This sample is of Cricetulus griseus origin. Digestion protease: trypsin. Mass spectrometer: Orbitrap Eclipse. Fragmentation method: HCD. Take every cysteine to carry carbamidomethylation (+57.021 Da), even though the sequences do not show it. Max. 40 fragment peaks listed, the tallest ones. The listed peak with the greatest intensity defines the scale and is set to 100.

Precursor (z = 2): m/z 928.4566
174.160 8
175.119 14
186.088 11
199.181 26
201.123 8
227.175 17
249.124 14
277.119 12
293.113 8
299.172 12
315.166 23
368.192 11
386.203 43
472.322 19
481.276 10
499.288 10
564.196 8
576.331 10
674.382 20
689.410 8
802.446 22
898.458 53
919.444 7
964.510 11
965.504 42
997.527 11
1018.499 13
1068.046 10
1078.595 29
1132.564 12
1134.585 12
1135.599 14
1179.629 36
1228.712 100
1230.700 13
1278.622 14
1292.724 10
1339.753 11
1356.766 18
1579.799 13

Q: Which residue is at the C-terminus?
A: Arginine, symbol R.

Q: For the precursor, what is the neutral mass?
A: 1854.899 Da, the result of (m/z minus 1.00728) times 2.

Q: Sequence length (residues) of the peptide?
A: 16 residues.

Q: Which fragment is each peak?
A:
175.119 → y1 +R
472.322 → y4 +AIL
674.382 → y6 +SN(deam)
802.446 → y7 +Q
965.504 → y8 +Y
1078.595 → y9 +L
1179.629 → y10 +T
1292.724 → y11 +L
1579.799 → y14 +DGD
277.119 → b2 +FE
564.196 → b5 +DGD
249.124 → a2
919.444 → p-H2O²⁺

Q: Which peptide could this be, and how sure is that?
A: FEDGDLTLYQSN(deam)AILR
Chance of being right: 98%

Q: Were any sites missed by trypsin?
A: None present.

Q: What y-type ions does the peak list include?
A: y1, y4, y6, y7, y8, y9, y10, y11 and y14.

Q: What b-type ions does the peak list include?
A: b2 and b5.

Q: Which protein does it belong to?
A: Glutathione S-transferase (I79_018157, G3I3Y6), residues 67 to 82 (other genes whose proteins hold it: 1).